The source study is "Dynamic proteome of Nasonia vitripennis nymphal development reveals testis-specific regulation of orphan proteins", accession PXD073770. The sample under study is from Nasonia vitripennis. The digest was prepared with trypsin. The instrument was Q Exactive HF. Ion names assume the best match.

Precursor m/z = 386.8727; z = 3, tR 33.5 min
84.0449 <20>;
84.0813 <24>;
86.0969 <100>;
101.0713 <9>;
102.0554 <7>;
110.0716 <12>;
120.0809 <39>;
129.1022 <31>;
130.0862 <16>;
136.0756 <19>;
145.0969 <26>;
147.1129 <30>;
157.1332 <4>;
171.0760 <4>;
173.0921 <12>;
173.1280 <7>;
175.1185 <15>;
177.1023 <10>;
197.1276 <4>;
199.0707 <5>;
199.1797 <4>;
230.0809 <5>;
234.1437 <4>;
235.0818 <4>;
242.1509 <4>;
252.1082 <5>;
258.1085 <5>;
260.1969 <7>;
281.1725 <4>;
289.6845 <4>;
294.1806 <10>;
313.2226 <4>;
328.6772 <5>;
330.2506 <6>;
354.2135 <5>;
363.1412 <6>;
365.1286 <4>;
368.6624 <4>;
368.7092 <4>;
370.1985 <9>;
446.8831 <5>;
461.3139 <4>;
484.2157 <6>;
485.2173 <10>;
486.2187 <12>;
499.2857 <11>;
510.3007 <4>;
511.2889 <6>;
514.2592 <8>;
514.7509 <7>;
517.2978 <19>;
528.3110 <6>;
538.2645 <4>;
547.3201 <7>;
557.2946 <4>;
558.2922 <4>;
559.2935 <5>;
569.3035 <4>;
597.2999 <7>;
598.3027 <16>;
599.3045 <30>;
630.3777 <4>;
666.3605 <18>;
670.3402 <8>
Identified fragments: 147.1129 -> y_1 | 294.1806 -> y_2 | 569.3035 -> y_5 | 666.3605 -> y_6 | 242.1509 -> b_2 | 129.1022 -> y_1-H2O | 130.0862 -> y_1-NH3 | 514.7509 -> y_9-NH3++ | 84.0449 -> imm Q-NH3 | 84.0813 -> imm K-NH3 | 86.0969 -> imm L/I | 101.0713 -> imm Q | 110.0716 -> imm H | 120.0809 -> imm F
Leading candidate: IQNHPAFGFK - 0.99
Modifications: none
Calculated mass: 1157.5982 Da
Error: -1.6 ppm
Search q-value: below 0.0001
Protein: Ataxin-10 (A0A7M7QHZ1)
Residues: 412-421
Species: Nasonia vitripennis
Neutral mass: 1157.596 Da
Likely co-fragmented peptide: KALQSLEQLK, charge 3, m/z 386.57; its peaks: 260.1969 -> y_2 | 313.2226 -> b_3 | 517.2978 -> y_4 | 528.3110 -> b_5 | 630.3777 -> y_5